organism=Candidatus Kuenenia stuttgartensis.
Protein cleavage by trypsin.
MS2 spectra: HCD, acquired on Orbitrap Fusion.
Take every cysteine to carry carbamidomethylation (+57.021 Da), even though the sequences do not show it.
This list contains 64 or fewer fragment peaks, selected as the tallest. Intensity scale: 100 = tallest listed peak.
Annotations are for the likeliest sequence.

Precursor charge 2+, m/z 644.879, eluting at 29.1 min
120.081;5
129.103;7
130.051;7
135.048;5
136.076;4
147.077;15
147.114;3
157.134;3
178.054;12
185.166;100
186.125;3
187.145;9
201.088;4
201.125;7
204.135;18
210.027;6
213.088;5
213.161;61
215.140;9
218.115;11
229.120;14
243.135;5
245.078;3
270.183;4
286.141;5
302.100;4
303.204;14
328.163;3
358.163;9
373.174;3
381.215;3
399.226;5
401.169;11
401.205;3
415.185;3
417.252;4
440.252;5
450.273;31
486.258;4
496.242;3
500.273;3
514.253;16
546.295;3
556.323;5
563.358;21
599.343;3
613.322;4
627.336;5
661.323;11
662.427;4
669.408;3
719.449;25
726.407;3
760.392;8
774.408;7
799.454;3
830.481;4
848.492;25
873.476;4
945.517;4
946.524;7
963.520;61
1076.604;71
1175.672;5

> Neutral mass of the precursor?
1287.743 Da. Working: subtract the proton mass 1.00728 from the m/z, then multiply by 2.

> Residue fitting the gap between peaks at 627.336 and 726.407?
Delta = 99.071; match: valine (V) (residue mass 99.068).

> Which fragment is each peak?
{"147.11": "y1 +K", "204.14": "y2 +G", "303.20": "y3 +V", "450.27": "y4 +F", "563.36": "y5 +I", "662.43": "y6 +V", "719.45": "y7 +G", "848.49": "y8 +E", "963.52": "y9 +D", "1076.60": "y10 +I", "1175.67": "y11 +V", "213.16": "b2 +LV", "627.34": "b6", "726.41": "b7 +V", "129.10": "y1-H2O", "186.13": "y2-H2O", "830.48": "y8-H2O", "945.52": "y9-H2O", "185.17": "a2", "599.34": "a6", "201.13": "internal-ID-CO", "229.12": "internal-ID", "245.08": "internal-DE", "270.18": "internal-GVI", "286.14": "internal-EGV", "302.10": "internal-DEG", "358.16": "internal-IDE", "399.23": "internal-EGVI", "401.17": "internal-DEGV", "415.19": "internal-IDEG", "417.25": "internal-GVIF", "120.08": "imm F"}

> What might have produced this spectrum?
LVIDEGVIFVGK
ID confidence: 0.99
Other contenders: none found

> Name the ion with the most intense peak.
m/z: 185.166 | Ion: a2 | Description: the first 2 residues (LV), charge 1+, minus CO

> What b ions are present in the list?
b2, b6 and b7.